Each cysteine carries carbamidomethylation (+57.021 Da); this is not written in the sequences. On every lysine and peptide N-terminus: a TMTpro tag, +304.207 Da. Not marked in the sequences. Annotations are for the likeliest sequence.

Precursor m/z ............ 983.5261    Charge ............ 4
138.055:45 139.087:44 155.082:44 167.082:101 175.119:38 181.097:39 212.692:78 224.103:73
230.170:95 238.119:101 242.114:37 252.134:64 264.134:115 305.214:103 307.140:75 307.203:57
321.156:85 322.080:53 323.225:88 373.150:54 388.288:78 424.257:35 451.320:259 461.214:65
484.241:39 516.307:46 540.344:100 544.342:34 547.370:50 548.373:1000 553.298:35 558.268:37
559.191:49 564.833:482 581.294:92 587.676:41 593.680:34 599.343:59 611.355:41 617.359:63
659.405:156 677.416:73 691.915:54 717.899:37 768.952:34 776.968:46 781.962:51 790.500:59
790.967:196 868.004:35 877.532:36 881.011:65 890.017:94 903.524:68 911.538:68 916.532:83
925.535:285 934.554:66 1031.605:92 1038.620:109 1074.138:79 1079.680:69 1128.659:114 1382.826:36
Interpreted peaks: y1 +K at 451.320, y2 +P at 548.373, y3 +E at 677.416, y4 +L at 790.500, y5 +S at 877.532, y6 +G at 934.554, y7 +P at 1031.605, y7^2 at 516.307, y8 +P at 1128.659, y8^2 at 564.833, b4 at 1079.680, b4^2 at 540.344, b7 +TTT at 1382.826, b7^2 at 691.915, b9^2 +PT at 790.967, b11^2 +PT at 890.017, b11^3 at 593.680, b12^2 +A at 925.535, b12^3 at 617.359, b14^2 +IL at 1038.620, b15^2 +A at 1074.138, y3-H2O at 659.405, y9-H3PO4^2 at 599.343, b9-H2O^2 at 781.962, b11-H2O^2 at 881.011, int PG at 155.082, int PGS-H2O at 224.103, int PGS at 242.114, int PPG at 252.134, int PGS[Phospho] at 322.080, int PGSLE at 484.241, int PPGSLE at 581.294, cleaved tag at 305.214
Peptide candidates:
* RKADTTTPTPTAILAPGS[Phospho]PAS[Phospho]PPGSLEPK	99%
Monoisotopic mass: 3930.0726 Da
Error: +0.7 ppm
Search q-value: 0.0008
Protein match: Bromodomain-containing protein 2 (Brd2, Q7JJ13)
Protein positions: 280-308
Protein's organism: Mus musculus
Neutral mass: 3930.075 Da
Order not shown by the fragments: R1-D4, P8-T9, P10-T11, P16-S21

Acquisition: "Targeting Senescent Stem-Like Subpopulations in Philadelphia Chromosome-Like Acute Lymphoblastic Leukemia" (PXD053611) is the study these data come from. The sample comes from Mus musculus. Sample details: run type: fraction series; material: leukemia cells from xenograft; health: CRLF2-rearranged Ph-like B-cell acute lymphoblastic leukemia; treatment: ruxolitinib in vivo; extract: TiO2 phosphopeptide enrichment; mixed channels: ruxolitinib 0, 3, 7, 28, 56 days in two xenograft models; fraction: 14. Digestion protease: trypsin. Acquired on Q Exactive HF with HCD.